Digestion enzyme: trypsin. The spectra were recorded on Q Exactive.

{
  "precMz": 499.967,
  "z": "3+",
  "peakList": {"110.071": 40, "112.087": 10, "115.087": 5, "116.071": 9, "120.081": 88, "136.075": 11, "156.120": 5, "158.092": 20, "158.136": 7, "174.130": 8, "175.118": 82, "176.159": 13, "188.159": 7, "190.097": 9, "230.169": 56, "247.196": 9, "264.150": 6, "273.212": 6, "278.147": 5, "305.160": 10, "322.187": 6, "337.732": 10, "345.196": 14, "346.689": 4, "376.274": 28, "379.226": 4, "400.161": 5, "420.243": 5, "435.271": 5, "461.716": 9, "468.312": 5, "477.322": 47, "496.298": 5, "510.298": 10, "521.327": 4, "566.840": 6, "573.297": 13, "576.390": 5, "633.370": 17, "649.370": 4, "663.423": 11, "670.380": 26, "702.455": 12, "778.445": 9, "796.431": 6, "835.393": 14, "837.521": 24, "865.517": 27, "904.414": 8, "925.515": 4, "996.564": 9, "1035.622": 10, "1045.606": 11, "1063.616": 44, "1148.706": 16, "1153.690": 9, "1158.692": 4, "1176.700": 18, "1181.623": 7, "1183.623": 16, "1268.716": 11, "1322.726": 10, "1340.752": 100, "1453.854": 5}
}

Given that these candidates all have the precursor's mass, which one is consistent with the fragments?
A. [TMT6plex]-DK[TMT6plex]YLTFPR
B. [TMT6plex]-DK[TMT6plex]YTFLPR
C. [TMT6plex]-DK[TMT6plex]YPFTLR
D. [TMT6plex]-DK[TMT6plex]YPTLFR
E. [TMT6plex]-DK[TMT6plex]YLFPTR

Candidate D: [TMT6plex]-DK[TMT6plex]YPTLFR. Compare the matched b and y ions: 7 for A, 7 for B, 7 for C, 11 for D and 7 for E.

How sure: firm
Peak assignments: 112.087 -> Imm-R-NH3 | 120.081 -> Imm-F | 136.075 -> Imm-Y | 158.092 -> y1-NH3 | 175.118 -> y1 | 230.169 -> tag ion | 305.160 -> y2-NH3 | 322.187 -> y2 | 345.196 -> b1 | 435.271 -> y3 | 633.370 -> y5 | 702.455 -> b2 | 796.431 -> y6 | 837.521 -> a3 | 865.517 -> b3 | 1035.622 -> a5 | 1045.606 -> b5-H2O | 1063.616 -> b5 | 1148.706 -> a6 | 1153.690 -> y7 | 1158.692 -> b6-H2O | 1176.700 -> b6